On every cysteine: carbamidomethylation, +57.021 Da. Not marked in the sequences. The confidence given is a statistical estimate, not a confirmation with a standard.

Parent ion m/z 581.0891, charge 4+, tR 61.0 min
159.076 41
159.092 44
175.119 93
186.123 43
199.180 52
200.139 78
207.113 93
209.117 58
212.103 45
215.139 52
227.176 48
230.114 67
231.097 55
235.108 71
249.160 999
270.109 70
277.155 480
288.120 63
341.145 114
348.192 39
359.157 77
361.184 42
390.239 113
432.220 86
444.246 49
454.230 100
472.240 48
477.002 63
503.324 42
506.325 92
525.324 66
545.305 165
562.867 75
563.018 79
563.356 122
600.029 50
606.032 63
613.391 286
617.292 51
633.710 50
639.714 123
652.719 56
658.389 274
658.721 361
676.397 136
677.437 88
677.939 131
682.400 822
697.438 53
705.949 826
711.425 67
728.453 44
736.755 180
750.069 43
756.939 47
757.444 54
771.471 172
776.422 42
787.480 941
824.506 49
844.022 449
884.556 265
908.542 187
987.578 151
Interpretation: LYAGTELYGKTLAVLGLGRIGR [high, 99%]
Modified residues: none
Monoisotopic mass: 2320.3267 Da
Precursor error: +0.3 ppm
Organism: Drosophila melanogaster
Order not fixed by the main ion series: A13-L15, G16-G21
Assigned peaks:
  175.119 y1
  728.453 y7
  506.325 y10²⁺
  562.867 y11²⁺
  613.391 y12²⁺
  677.437 y13²⁺
  705.949 y14²⁺
  787.480 y15²⁺
  525.324 y15³⁺
  844.022 y16²⁺
  563.018 y16³⁺
  908.542 y17²⁺
  606.032 y17³⁺
  639.714 y18³⁺
  987.578 y19²⁺
  658.721 y19³⁺
  682.400 y20³⁺
  736.755 y21³⁺
  277.155 b2
  348.192 b3
  711.425 y7-NH3
  824.506 y8-NH3
  697.438 y14-NH3²⁺
  617.292 b6-H2O
  249.160 a2
  159.076 internal-GT
  186.123 internal-GK
  207.113 internal-YA-CO
  212.103 internal-AGT-H2O
  215.139 internal-TL
  230.114 internal-AGT
  231.097 internal-TE
  235.108 internal-YA
  270.109 internal-GTE-H2O
  288.120 internal-GTE
  359.157 internal-AGTE
  563.356 y16³⁺ M+1
  677.939 y13²⁺ M+1

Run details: Sample organism: Drosophila melanogaster. Conditions of this sample: material: ovary; genotype: transgenic Zucchini-TurboID; treatment: bait: Zucchini-TurboID; extract: streptavidin-enriched biotinylated peptides. Protein cleavage by trypsin. Instrument = Orbitrap Eclipse; fragmentation = HCD.